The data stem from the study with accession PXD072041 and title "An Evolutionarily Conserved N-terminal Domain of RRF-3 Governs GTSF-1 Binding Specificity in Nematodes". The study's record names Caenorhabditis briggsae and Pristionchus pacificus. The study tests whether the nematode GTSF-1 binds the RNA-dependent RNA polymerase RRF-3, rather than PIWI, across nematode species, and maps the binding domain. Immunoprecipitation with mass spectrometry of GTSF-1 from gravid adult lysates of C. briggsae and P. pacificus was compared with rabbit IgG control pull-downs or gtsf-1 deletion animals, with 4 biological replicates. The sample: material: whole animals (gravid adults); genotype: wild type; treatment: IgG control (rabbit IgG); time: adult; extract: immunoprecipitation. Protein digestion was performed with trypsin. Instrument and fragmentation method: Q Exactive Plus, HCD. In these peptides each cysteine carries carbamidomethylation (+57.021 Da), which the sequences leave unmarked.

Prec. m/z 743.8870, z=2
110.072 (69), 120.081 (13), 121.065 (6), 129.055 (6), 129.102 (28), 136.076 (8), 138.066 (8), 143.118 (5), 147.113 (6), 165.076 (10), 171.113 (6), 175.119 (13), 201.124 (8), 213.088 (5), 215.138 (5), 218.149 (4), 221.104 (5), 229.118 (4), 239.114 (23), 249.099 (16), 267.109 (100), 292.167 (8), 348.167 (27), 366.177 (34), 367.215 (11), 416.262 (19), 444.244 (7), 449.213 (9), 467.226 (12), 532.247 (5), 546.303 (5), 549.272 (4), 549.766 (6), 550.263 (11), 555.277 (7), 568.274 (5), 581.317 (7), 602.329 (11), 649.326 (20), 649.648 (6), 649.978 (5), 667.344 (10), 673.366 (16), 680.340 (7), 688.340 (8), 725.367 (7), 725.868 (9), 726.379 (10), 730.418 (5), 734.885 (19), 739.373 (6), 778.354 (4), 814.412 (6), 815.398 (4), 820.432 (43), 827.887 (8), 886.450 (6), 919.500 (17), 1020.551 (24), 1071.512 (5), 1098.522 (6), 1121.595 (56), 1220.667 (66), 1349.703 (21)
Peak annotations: 110.072 is imm. H, 120.081 is imm. F, 143.118 is AV-CO internal, 171.113 is AV internal, 175.119 is y1, 201.124 is VT internal, 229.118 is EV internal, 239.114 is a2, 249.099 is b2-H2O, 267.109 is b2, 348.167 is b3-H2O, 366.177 is b3, 416.262 is y4, 449.213 is b4-H2O, 467.226 is b4, 550.263 is b5-H2O, 568.274 is b5, 602.329 is y6, 649.326 is b6-H2O, 667.344 is b6, 673.366 is y7, 734.885 is prec-H2O++, 814.412 is b7, 820.432 is y8, 919.500 is y9, 1020.551 is y10, 1071.512 is b10, 1121.595 is y11, 1220.667 is y12, 1349.703 is y13
Possible identities:
1) HEVTTVFAADAVAR (prob. 0.99)
Mods: none
Formula: C65H103N19O21
Calculated monoisotopic mass: 1485.7576 Da
Share of listed intensity explained: 74%
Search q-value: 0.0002
Protein match: 2-hydroxyacyl-CoA lyase 2 (WBGene00100945, A0A2A6C450)
Position in protein: 100-113
Organism: Pristionchus pacificus